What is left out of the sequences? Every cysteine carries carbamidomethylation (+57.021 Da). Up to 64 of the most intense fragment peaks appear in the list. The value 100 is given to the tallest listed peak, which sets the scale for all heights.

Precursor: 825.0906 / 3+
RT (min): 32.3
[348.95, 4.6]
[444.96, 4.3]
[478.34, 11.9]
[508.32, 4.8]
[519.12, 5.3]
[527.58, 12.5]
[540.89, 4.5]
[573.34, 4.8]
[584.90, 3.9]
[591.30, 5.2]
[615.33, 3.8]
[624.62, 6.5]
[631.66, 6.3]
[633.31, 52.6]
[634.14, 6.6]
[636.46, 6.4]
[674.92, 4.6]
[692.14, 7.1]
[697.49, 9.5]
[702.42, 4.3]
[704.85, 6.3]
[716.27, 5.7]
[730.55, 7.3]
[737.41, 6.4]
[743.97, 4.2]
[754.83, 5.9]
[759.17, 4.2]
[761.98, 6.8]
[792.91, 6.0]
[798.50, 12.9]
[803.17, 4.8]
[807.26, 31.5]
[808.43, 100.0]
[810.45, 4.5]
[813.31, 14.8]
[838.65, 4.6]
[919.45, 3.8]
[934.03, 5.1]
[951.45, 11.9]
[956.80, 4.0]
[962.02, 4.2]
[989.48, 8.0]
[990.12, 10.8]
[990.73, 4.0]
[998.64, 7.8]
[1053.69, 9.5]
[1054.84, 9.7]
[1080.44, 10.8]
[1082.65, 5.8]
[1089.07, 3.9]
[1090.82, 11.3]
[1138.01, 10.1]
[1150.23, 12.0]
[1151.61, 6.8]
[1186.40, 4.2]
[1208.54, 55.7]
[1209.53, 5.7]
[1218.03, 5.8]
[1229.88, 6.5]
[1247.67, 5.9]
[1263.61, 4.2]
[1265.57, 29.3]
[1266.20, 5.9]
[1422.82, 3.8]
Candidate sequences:
1. APPEIQTTIEQPDPYTTITTTR - firm, 99%
Modifications: none
Molecular formula: C108H173N27O39
Calculated monoisotopic mass: 2472.2384 Da
Explained intensity: 42%
Cleavages seen: 10 of 21
Protein match: Flagellar radial spoke component, putative (Tb11.02.2060, Q385W9)
Order not fixed by the main ion series: A1-I5, T8-I9, P12-D13, P14-T17
Peaks accounted for:
| m/z | ion |
|---|---|
| 478.34 | y4 |
| 591.30 | y5 |
| 1053.69 | y9 |
| 527.58 | y9^2 |
| 1265.57 | y11 |
| 633.31 | y11^2 |
| 697.49 | y12^2 |
| 761.98 | y13^2 |
| 919.45 | y16^2 |
| 508.32 | b5 |
| 636.46 | b6 |
| 737.41 | b7 |
| 951.45 | b9 |
| 1080.44 | b10 |
| 1208.54 | b11 |
| 998.64 | b18^2 |
| 1150.23 | b21^2 |
| 573.34 | y5-H2O |
| 1090.82 | b20-H2O^2 |
| 1209.53 | b11 iso1 |

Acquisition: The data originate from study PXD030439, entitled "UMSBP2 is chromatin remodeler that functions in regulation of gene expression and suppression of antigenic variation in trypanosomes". Sample source (organism): Trypanosoma brucei. The study examines whether the Trypanosoma brucei zinc-finger protein UMSBP2 acts as a chromatin remodeler. Proteins binding UMSBP2 were captured from cell lysate on an affinity column carrying UMSBP2, eluted with high salt, separated by SDS-PAGE, and gel bands were identified by LC-MS/MS. Sample conditions: material: cell lysate; treatment: affinity pull-down with TbUMSBP2 bait; extract: high-salt eluate, SDS-PAGE gel band, tryptic digest. The proteins had been digested by trypsin. Fragmentation: CID; instrument: LTQ Orbitrap. Low-resolution MS/MS; allow 0.5 m/z on fragment masses.